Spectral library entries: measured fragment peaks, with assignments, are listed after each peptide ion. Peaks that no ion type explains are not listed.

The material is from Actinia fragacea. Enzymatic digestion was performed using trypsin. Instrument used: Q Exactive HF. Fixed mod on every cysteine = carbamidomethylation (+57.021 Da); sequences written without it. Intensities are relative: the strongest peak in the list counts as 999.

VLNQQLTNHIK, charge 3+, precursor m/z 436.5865
101.0711 146 imm Q
101.1075 88 imm K
110.0714 252 imm H
129.1021 852 y1-H2O
130.0861 269 y1-NH3
147.1125 541 y1
185.1646 999 a2
213.1594 198 b2
260.1965 301 y2
353.1553 113 int. TNH
371.1656 92 int. NQQ
466.2390 123 int. LTNH
482.7636 125 y8-NH3^2
511.2974 148 y4
612.3441 323 y5
725.4265 241 y6
836.4621 137 y7-NH3
853.4834 105 y7
ID confidence: confident

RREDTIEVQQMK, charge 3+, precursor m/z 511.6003
101.0712 273 imm Q
102.0551 163 imm E
104.0528 135 imm M
129.1021 999 y1-H2O
130.0862 215 y1-NH3
147.1125 493 y1
278.1527 111 y2
279.1425 384 b4^2
450.7298 270 b7^2
500.2633 238 b8^2
564.2930 349 b9^2
628.3221 359 b10^2
976.5051 84 y8
ID confidence: confident

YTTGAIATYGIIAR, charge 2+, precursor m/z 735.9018
136.0754 414 imm Y
159.0763 87 int. TG
175.1184 89 y1
212.1026 74 int. TGA-H2O
230.1127 161 int. TGA
237.1227 196 a2
242.1493 61 int. GAI
246.1561 43 y2
247.1070 170 b2-H2O
265.1174 131 b2
331.1606 110 int. TTGA
348.1542 82 b3-H2O
359.2391 64 y3
466.2288 56 a5
476.2129 102 b5-H2O
494.2241 68 b5
529.3456 156 y5
692.4070 212 y6
793.4544 422 y7
846.4789 65 y8-H2O
864.4914 999 y8
977.5764 576 y9
1048.6133 151 y10
1105.6335 345 y11
1206.6804 380 y12
1225.6357 86 b12
ID confidence: confident

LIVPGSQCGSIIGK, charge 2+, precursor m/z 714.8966
129.1020 85 y1-H2O
130.0859 26 y1-NH3
147.1124 71 y1
155.0808 41 int. PG
171.1122 37 int. IG
186.1230 29 y2-H2O
199.1798 498 a2
204.1337 230 y2
227.1747 861 b2
242.1122 28 int. PGS
317.2174 97 y3
326.2422 66 b3
370.1706 43 int. PGSQ
543.2717 55 y11-H2O^2
552.2771 999 y11^2
567.3478 31 b6
574.3540 39 y6
601.8115 154 y12^2
734.3838 75 y7
949.4769 60 y9
1006.4949 138 y10
1085.5360 30 y11-H2O
1103.5480 763 y11
1202.6177 63 y12
ID confidence: confident